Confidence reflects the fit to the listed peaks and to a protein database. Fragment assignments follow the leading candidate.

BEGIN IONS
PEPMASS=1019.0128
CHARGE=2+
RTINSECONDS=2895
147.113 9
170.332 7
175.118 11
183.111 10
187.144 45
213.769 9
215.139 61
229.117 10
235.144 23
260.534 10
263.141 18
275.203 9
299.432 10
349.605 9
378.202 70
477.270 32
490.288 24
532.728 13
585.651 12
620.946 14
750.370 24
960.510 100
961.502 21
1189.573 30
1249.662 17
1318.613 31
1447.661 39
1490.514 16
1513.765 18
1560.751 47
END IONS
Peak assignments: y(1) +K at 147.113, y(4) +TEI at 490.288, y(6) +ME at 750.370, y(8) +PI at 960.510, y(10) +ND at 1189.573, y(11) +E at 1318.613, y(12) +E at 1447.661, y(13) +L at 1560.751, b(2) +TI at 215.139, b(3) +Y at 378.202, b(4) +V at 477.270, a(2) at 187.144, internal YV-CO at 235.144, internal YV at 263.141
What it could be:
- TIYVLEENDPIMETEIK (prob. 0.99)
Molecular formula: C90H145N19O32S
Monoisotopic mass: 2036.0024 Da
Precursor error: +4.3 ppm
Backbone bonds with an ion: 10 of 16
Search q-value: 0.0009
Neutral mass: 2036.011 Da

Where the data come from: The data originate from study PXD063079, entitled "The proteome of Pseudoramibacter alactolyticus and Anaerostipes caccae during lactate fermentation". The study's record names Anaerostipes caccae and Pseudoramibacter alactolyticus. Experimental condition: material: cells; time: mid-exponential phase. Protein cleavage by trypsin. Mass spectrometer: Q Exactive. Fragmentation method: HCD.